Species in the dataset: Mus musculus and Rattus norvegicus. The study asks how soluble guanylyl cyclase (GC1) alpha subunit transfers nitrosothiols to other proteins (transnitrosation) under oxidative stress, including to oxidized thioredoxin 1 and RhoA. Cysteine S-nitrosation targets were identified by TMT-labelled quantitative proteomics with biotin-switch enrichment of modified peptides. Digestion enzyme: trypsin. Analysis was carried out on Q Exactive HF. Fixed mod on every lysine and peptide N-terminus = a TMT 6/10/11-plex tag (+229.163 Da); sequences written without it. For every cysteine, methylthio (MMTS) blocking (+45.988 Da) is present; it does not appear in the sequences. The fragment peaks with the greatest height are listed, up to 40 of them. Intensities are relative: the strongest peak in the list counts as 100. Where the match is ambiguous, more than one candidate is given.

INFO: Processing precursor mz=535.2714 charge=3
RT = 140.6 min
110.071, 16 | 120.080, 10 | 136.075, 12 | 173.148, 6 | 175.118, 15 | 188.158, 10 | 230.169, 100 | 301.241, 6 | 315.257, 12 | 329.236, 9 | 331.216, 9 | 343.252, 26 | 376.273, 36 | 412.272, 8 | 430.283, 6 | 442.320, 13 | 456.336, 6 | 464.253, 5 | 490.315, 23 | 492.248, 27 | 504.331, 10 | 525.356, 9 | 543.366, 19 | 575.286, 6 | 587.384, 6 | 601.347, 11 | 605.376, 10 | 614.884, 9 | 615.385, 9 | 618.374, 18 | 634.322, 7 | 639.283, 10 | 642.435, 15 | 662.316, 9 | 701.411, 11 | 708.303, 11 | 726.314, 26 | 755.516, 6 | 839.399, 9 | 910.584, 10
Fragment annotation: 376.273 (y1+) | 490.315 (y2+) | 618.374 (y3+) | 343.252 (b1+) | 492.248 (b2+) | 639.283 (b3+) | 726.314 (b4+) | 839.399 (b5+) | 601.347 (y3-NH3+) | 701.411 (y4-CH4SO+) | 575.286 (b3-CH4SO+) | 662.316 (b4-CH4SO+) | 708.303 (b4-H2O+) | 315.257 (a1+) | 464.253 (a2+) | 230.169 (intact tag)
Assignment: LCM[+15.9949]SLM[+15.9949]QNK
Match probability: 0.99
Mods: oxidation on M3 and oxidation on M6 | Calculated mass: 1602.8008 Da | Mass error: -5.2 ppm | Intensity explained: 59% | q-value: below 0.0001 | Precursor neutral mass: 1602.792 Da | Residues the ladder does not order: none